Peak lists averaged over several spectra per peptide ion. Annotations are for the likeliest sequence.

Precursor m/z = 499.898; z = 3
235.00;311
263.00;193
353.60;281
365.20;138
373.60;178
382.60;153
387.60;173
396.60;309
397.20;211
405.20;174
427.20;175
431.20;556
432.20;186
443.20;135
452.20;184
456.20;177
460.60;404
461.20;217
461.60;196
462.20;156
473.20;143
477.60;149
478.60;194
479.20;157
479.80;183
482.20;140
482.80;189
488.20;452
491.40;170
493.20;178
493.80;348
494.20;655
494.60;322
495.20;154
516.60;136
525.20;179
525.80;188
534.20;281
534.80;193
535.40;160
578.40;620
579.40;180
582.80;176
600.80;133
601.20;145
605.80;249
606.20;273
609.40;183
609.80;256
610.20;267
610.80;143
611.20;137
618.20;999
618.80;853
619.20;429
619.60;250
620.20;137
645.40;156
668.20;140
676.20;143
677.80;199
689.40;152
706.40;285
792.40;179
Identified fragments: 235.00: a2; 263.00: b2; 396.60: b7++; 427.20: y7++; 431.20: y4; 432.20: y4 M+1; 460.60: b8++; 494.20: p-H2O+++; 534.20: b9++; 578.40: y5; 579.40: y5 M+1; 582.80: y10++; 618.20: y11++; 645.40: b6; 706.40: y6; 792.40: b7
Proposed peptide: DFAHSSFQM(+15.99)GLNK
Match confidence: very high
PTMs: oxidation on M9 | Chemical formula: C65H96N18O21S | Calculated mass: 1496.6718 Da | Intensity explained: 36% | Order not shown by the fragments: D1-F2, H4-S6, G10-K13

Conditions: Origin (species): Danio rerio. The method of fragmentation was CID. Fragments were measured at unit resolution, so match them within 0.5 m/z.